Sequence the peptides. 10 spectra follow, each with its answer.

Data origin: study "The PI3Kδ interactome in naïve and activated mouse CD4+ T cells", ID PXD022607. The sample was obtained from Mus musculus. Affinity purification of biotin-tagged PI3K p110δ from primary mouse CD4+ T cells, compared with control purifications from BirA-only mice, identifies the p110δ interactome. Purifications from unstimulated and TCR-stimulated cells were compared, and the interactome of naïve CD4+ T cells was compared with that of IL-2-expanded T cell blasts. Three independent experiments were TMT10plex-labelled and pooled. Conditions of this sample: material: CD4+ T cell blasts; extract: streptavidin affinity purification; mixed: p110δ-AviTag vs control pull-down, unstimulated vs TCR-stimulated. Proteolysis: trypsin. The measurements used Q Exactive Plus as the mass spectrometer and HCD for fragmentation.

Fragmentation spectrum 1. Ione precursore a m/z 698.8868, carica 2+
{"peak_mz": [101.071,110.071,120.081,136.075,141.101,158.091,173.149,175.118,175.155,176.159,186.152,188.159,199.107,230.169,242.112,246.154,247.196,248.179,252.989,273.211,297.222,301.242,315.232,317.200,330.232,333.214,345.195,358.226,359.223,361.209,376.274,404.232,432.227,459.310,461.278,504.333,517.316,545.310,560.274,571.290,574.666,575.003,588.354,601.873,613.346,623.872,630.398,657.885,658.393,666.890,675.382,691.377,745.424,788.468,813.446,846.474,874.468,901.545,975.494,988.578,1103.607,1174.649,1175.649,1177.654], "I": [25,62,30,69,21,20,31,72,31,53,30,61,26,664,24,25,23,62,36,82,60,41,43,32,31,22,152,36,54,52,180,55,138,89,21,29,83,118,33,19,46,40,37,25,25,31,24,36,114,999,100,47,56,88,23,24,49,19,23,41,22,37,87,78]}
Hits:
1) (tmt)-DSILSEM(ox)K(tmt) (99%)
Chemical formula: C54[13C]8H107N11[15N]2O20S; Calculated monoisotopic mass: 1395.7685 Da; Explained intensity: 64%; Backbone bonds with an ion: 7 of 7; Protein match: Structural maintenance of chromosomes protein 3 (Smc3, Q9CW03); Organism: Mus musculus; Order not fixed by the main ion series: none
Marked peaks: 230.169 (cleaved tag), 317.200 (a1), 345.195 (b1), 376.274 (y1), 404.232 (a2), 432.227 (b2), 459.310 (y2-CH4SO), 517.316 (a3), 545.310 (b3), 588.354 (y3-CH4SO), 630.398 (a4), 658.393 (b4), 666.890 (precursor-CH4SO^2), 675.382 (y4-CH4SO), 745.424 (b5), 788.468 (y5-CH4SO), 846.474 (a6), 874.468 (b6), 901.545 (y6-CH4SO), 988.578 (y7-CH4SO)

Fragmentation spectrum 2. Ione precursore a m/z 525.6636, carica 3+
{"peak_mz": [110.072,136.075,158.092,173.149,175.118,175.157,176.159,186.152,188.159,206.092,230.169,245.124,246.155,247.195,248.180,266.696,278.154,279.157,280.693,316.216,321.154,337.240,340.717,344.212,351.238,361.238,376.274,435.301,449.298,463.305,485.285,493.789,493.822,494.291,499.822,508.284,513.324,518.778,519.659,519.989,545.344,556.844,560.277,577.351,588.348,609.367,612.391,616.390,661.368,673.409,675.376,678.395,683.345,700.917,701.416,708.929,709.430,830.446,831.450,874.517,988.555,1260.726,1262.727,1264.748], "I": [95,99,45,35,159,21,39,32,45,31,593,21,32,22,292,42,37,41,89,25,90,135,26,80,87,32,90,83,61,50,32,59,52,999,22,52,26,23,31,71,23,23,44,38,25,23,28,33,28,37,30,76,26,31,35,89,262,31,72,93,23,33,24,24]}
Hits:
1) (tmt)-NK(tmt)PVTNSK(tmt) (99%)
Chemical formula: C61[13C]12H126N15[15N]3O19; Calculated monoisotopic mass: 1573.9760 Da; Explained intensity: 28%; Backbone bonds with an ion: 6 of 7; Protein match: Eukaryotic translation initiation factor 2A (Eif2a, Q8BJW6); Organism: Mus musculus; Order not fixed by the main ion series: P3-V4
Marked peaks: 230.169 (cleaved tag), 316.216 (a1), 344.212 (b1), 351.238 (b2^2), 376.274 (y1), 449.298 (b4^2), 463.305 (y2), 499.822 (b5^2), 519.659 (precursor-H2O^3), 519.989 (precursor-NH3^3), 556.844 (b6^2), 577.351 (y3), 616.390 (y7^2), 661.368 (y4-NH3), 678.395 (y4), 874.517 (y6)

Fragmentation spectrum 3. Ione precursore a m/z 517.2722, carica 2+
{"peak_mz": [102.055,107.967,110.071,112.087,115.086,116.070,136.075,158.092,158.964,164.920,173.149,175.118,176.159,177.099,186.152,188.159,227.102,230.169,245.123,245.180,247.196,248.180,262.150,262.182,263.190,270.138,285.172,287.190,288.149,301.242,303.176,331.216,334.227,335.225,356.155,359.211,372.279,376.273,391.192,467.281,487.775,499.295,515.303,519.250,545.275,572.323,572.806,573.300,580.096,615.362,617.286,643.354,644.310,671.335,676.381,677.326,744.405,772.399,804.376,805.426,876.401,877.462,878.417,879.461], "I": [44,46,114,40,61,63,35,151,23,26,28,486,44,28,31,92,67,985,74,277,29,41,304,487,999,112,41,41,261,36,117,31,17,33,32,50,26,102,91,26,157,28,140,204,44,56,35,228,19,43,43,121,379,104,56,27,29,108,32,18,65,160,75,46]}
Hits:
1) (tmt)-GLDGAESR (90%)
Chemical formula: C39[13C]4H73N12[15N]O16; Calculated monoisotopic mass: 1032.5403 Da; Explained intensity: 38%; Backbone bonds with an ion: 6 of 7; Protein match: E3 ubiquitin-protein ligase RNF213 (Rnf213, E9Q555); Organism: Mus musculus; Order not fixed by the main ion series: L2-D3
Marked peaks: 102.055 (imm(E)), 112.087 (imm(R-NH3)), 158.092 (y1-NH3), 175.118 (y1), 230.169 (cleaved tag), 245.123 (y2-NH3), 262.150 (y2), 287.190 (b1), 372.279 (a2), 391.192 (y3), 515.303 (b3), 519.250 (y5), 572.323 (b4), 615.362 (a5), 643.354 (b5), 744.405 (a6), 772.399 (b6)

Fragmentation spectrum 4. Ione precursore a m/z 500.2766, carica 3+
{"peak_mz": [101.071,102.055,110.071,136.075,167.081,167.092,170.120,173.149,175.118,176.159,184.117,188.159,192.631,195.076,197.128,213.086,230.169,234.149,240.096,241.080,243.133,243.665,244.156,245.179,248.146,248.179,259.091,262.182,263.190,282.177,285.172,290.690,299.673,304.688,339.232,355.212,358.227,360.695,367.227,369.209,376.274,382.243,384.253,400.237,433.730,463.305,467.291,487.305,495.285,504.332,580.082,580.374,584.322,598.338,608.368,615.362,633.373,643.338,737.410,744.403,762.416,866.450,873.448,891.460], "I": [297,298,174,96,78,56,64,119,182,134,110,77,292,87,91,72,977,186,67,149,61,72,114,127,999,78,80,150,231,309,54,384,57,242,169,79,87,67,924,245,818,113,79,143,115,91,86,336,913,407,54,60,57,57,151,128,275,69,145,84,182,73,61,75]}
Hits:
1) (tmt)-HQLEEEQK(tmt) (99%)
Chemical formula: C59[13C]8H109N15[15N]2O21; Calculated monoisotopic mass: 1497.8193 Da; Explained intensity: 69%; Backbone bonds with an ion: 7 of 7; Protein match: Targeting protein for Xklp2 (Tpx2, A2APB8); Organism: Mus musculus; Order not fixed by the main ion series: none
Marked peaks: 101.071 (imm(Q)), 102.055 (imm(E)), 110.071 (imm(H)), 184.117 (b1^2), 230.169 (cleaved tag), 241.080 (int. EE-H2O), 243.133 (int. LE), 244.156 (y2-NH3^2), 248.146 (b2^2), 259.091 (int. EE), 304.688 (b3^2), 339.232 (a1), 360.695 (b4-NH3^2), 367.227 (b1), 369.209 (b4^2), 376.274 (y1), 433.730 (b5^2), 467.291 (a2), 487.305 (y2-NH3), 495.285 (b2), 504.332 (y2), 580.374 (a3), 608.368 (b3), 615.362 (y3-H2O), 633.373 (y3), 737.410 (b4), 744.403 (y4-H2O), 762.416 (y4), 866.450 (b5), 873.448 (y5-H2O), 891.460 (y5)

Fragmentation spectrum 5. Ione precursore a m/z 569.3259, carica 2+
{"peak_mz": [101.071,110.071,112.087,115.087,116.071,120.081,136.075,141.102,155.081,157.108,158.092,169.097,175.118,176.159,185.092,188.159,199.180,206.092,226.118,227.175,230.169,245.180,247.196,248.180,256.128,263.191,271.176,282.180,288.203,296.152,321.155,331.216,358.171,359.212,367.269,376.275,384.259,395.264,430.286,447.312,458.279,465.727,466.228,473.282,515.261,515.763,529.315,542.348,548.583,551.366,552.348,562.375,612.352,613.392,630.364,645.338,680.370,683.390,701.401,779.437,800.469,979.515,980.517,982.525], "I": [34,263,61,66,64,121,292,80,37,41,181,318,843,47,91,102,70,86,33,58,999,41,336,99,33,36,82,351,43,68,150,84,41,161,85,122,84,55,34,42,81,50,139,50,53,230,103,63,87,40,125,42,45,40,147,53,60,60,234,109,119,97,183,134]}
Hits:
1) (tmt)-EVATAVYR (99%)
Chemical formula: C48[13C]4H85N12[15N]O15; Calculated monoisotopic mass: 1136.6393 Da; Explained intensity: 46%; Backbone bonds with an ion: 7 of 7; Protein match: Condensin-2 complex subunit G2 (Ncapg2, Q6DFV1); Organism: Mus musculus; Order not fixed by the main ion series: none
Marked peaks: 112.087 (imm(R-NH3)), 136.075 (imm(Y)), 157.108 (y1-H2O), 158.092 (y1-NH3), 175.118 (y1), 230.169 (cleaved tag), 321.155 (y2-NH3), 331.216 (a1), 359.212 (b1), 430.286 (a2), 458.279 (b2), 529.315 (b3), 612.352 (b4-H2O), 630.364 (b4), 680.370 (y6), 683.390 (b5-H2O), 701.401 (b5), 779.437 (y7), 800.469 (b6)

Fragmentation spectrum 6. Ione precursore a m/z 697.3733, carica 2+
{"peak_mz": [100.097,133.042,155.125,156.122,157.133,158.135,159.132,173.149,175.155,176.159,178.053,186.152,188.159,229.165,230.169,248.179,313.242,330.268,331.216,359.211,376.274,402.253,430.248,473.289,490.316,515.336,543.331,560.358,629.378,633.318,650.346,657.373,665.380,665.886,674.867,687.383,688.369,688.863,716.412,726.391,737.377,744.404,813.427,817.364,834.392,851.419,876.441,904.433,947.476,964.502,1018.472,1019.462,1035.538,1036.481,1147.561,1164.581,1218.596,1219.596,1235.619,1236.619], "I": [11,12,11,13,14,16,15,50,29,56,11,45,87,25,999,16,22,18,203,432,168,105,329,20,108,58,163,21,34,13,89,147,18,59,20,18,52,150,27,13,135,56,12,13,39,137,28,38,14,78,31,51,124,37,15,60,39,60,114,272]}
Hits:
1) (tmt)-EALNSC(cam)NK(tmt) (99%)
Chemical formula: C52[13C]8H102N14[15N]2O19S; Calculated monoisotopic mass: 1392.7437 Da; Explained intensity: 75%; Backbone bonds with an ion: 7 of 7; Protein match: Nucleolin (Ncl, P09405); Organism: Mus musculus; Order not fixed by the main ion series: none
Marked peaks: 133.042 (imm(C(cam))), 230.169 (cleaved tag), 331.216 (a1), 359.211 (b1), 376.274 (y1), 402.253 (a2), 430.248 (b2), 473.289 (y2-NH3), 490.316 (y2), 515.336 (a3), 543.331 (b3), 629.378 (a4), 633.318 (y3-NH3), 650.346 (y3), 657.373 (b4), 688.369 (precursor-H2O^2), 688.863 (precursor-NH3^2), 716.412 (a5), 726.391 (b5-H2O), 737.377 (y4), 744.404 (b5), 834.392 (y5-NH3), 851.419 (y5), 876.441 (a6), 904.433 (b6), 947.476 (y6-NH3), 964.502 (y6), 1018.472 (b7), 1035.538 (y7)

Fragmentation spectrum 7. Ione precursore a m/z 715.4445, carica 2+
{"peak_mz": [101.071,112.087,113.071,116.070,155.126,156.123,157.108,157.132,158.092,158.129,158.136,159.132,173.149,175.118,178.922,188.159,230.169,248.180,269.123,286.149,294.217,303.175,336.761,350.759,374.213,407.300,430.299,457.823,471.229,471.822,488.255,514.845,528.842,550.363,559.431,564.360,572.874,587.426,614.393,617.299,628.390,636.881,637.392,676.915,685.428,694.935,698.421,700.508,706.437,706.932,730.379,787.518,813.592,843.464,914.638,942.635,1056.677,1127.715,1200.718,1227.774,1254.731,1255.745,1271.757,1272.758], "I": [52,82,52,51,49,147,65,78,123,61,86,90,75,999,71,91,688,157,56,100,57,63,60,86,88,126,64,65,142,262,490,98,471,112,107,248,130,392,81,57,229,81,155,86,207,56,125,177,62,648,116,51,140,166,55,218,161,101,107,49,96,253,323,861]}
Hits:
1) (tmt)-K(tmt)ILENAQR (99%)
Chemical formula: C57[13C]8H114N16[15N]2O17; Calculated monoisotopic mass: 1428.8818 Da; Explained intensity: 60%; Backbone bonds with an ion: 7 of 7; Protein match: Signal transducer and activator of transcription 1 (Stat1, P42225); Organism: Mus musculus; Order not fixed by the main ion series: none
Marked peaks: 101.071 (imm(Q)), 112.087 (imm(R-NH3)), 157.108 (y1-H2O), 158.092 (y1-NH3), 175.118 (y1), 230.169 (cleaved tag), 286.149 (y2-NH3), 303.175 (y2), 374.213 (y3), 471.229 (y4-NH3), 471.822 (b4^2), 488.255 (y4), 528.842 (b5^2), 559.431 (a1), 564.360 (b6^2), 587.426 (b1), 617.299 (y5), 628.390 (b7^2), 700.508 (b2), 706.437 (precursor-H2O^2), 706.932 (precursor-NH3^2), 730.379 (y6), 813.592 (b3), 843.464 (y7), 914.638 (a4), 942.635 (b4), 1056.677 (b5), 1127.715 (b6)

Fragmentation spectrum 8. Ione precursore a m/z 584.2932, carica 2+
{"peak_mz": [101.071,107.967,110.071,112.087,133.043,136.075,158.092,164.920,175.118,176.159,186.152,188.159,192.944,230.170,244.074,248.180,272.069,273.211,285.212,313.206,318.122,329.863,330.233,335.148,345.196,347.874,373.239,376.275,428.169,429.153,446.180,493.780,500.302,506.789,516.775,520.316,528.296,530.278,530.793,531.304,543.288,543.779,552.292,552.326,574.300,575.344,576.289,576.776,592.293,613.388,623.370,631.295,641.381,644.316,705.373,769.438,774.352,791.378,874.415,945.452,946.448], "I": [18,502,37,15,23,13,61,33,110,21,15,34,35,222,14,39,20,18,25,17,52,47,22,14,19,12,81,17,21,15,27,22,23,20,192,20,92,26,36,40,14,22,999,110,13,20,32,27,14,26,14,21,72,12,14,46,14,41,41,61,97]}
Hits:
1) (tmt)-M(ox)NTIQC(cam)R (90%)
Chemical formula: C43[13C]4H83N14[15N]O15S2; Calculated monoisotopic mass: 1166.5739 Da; Explained intensity: 49%; Backbone bonds with an ion: 5 of 6; Protein match: HEAT repeat-containing protein 3 (Heatr3, Q8BQM4); Organism: Mus musculus; Order not fixed by the main ion series: N2-T3
Marked peaks: 101.071 (imm(Q)), 112.087 (imm(R-NH3)), 133.043 (imm(C(cam))), 158.092 (y1-NH3), 175.118 (y1), 230.170 (cleaved tag), 318.122 (y2-NH3), 335.148 (y2), 446.180 (y3-NH3), 528.296 (b3-CH4SO), 552.292 (precursor-CH4SO^2), 576.289 (y4), 592.293 (b3), 641.381 (b4-CH4SO), 705.373 (b4), 769.438 (b5-CH4SO), 774.352 (y6-NH3), 791.378 (y6)

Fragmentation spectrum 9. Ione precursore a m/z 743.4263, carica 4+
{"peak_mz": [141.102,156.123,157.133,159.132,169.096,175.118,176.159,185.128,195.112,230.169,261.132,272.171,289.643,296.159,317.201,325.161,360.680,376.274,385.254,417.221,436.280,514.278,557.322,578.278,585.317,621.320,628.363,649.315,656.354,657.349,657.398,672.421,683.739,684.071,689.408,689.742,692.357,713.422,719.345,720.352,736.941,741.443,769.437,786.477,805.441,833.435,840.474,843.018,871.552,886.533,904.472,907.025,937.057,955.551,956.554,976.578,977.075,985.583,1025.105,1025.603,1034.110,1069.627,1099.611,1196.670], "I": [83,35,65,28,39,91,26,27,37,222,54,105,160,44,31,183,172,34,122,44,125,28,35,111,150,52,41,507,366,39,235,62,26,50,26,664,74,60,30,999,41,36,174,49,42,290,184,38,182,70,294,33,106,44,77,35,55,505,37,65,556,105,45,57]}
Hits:
1) (tmt)-SM(ox)GGAAIAPPTSLVEK(tmt)DK(tmt)ELPR (99%)
Chemical formula: C122[13C]12H227N30[15N]3O39S; Calculated monoisotopic mass: 2969.6828 Da; Explained intensity: 85%; Backbone bonds with an ion: 17 of 21; Protein match: Splicing factor 45 (Rbm17, Q8JZX4); Organism: Mus musculus; Order not fixed by the main ion series: M2-G4, K16-D17, K18-E19
Marked peaks: 141.102 (int. AP-CO), 157.133 (int. AI-CO), 169.096 (int. AP), 175.118 (y1), 185.128 (int. AI), 195.112 (int. PP), 230.169 (cleaved tag), 272.171 (y2), 296.159 (int. PPT), 317.201 (b1), 385.254 (y3), 436.280 (y5^2), 514.278 (b4-CH4SO), 578.278 (b4), 585.317 (b5-CH4SO), 621.320 (a5), 649.315 (b5), 656.354 (b6-CH4SO), 657.398 (y13^3), 672.421 (y7^2), 689.742 (y14^3), 692.357 (a6), 713.422 (y15^3), 720.352 (b6), 736.941 (y8^2), 769.437 (b7-CH4SO), 786.477 (y9^2), 805.441 (a7), 833.435 (b7), 840.474 (b8-CH4SO), 843.018 (y10^2), 871.552 (y5), 886.533 (y11^2), 904.472 (b8), 937.057 (y12^2), 976.578 (y13-H2O^2), 977.075 (y13-NH3^2), 985.583 (y13^2), 1025.105 (y14-H2O^2), 1025.603 (y14-NH3^2), 1034.110 (y14^2), 1069.627 (y15^2)

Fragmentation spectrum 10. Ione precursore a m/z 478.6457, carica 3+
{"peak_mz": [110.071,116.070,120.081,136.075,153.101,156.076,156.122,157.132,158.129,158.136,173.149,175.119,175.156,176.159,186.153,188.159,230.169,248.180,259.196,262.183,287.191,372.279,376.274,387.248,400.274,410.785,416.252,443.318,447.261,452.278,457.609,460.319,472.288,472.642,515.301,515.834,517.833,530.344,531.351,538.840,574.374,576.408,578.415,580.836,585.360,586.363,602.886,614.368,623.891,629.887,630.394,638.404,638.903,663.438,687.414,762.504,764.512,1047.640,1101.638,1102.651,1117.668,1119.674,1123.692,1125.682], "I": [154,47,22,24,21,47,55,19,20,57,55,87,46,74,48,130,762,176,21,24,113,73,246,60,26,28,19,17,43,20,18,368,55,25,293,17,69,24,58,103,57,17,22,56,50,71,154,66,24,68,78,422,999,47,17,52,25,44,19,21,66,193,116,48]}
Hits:
1) (tmt)-GIDVSK(tmt)K(tmt) (95%)
Chemical formula: C56[13C]12H119N12[15N]3O17; Calculated monoisotopic mass: 1432.9222 Da; Explained intensity: 34%; Backbone bonds with an ion: 5 of 6; Protein match: SH3 domain-containing kinase-binding protein 1 (Sh3kbp1, Q8R550); Organism: Mus musculus; Order not fixed by the main ion series: S5-K6
Marked peaks: 230.169 (cleaved tag), 259.196 (a1), 287.191 (b1), 372.279 (a2), 376.274 (y1), 400.274 (b2), 410.785 (y3^2), 460.319 (y4^2), 472.642 (precursor-H2O^3), 515.301 (b3), 517.833 (y5^2), 574.374 (y6^2), 614.368 (b4)